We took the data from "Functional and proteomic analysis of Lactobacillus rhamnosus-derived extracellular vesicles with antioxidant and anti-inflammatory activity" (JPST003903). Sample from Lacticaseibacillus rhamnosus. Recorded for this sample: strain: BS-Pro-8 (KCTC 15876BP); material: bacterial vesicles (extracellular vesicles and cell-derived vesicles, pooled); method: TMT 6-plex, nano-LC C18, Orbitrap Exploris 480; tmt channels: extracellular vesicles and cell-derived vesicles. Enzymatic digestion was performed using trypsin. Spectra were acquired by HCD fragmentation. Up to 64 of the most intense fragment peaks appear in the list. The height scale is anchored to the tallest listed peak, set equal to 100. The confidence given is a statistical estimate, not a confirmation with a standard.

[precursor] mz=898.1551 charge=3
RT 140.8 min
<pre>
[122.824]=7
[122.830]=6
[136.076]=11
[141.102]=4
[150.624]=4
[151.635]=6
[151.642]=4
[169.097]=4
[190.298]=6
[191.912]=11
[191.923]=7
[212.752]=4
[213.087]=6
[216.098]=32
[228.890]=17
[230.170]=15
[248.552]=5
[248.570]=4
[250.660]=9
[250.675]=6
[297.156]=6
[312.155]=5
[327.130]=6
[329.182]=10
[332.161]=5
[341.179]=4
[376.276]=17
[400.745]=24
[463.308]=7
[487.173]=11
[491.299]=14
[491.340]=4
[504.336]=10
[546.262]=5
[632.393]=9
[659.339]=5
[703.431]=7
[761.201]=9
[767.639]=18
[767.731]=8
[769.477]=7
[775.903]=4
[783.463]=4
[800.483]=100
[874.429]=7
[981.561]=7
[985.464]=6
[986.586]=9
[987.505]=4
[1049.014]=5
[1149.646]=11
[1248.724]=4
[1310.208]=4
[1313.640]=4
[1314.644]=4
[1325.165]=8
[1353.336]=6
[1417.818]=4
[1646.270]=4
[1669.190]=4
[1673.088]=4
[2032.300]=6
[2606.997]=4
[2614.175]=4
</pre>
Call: TNLPDVYAIGDATLVYSVPAQQK[TMT6plex]
Chance of being right: 99%
Modified residues: a TMT 6/10/11-plex tag on K23
Elemental formula: C119[13C]4H195N28[15N]O38
Calculated mass: 2691.4322 Da
Mass error: +4.2 ppm
Bonds covered: 11 of 22
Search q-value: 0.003
Observed mass: 2691.443 Da
Stretches of unproven order: T1-N2, P4-A8, I9-L14, S17-V18
Assigned peaks: 800.483 [y5]; 216.098 [b2]; 400.745 [y5^2]; 376.276 [y1]; 230.170 [cleaved tag]; 136.076 [Y immonium]; 1149.646 [y8]; 504.336 [y2]; 329.182 [b3]; 986.586 [y7]; 632.393 [y3]; 703.431 [y4]; 874.429 [b8]; 213.087 [internal PD]; 297.156 [internal PAQ]; 659.339 [internal PDVYAI]; 312.155 [b3-NH3]; 1314.644 [b13-H2O+i]; 1248.724 [y9]; 1313.640 [b13-H2O]; 169.097 [internal PA]; 141.102 [internal PA-CO]; 783.463 [y5-NH3]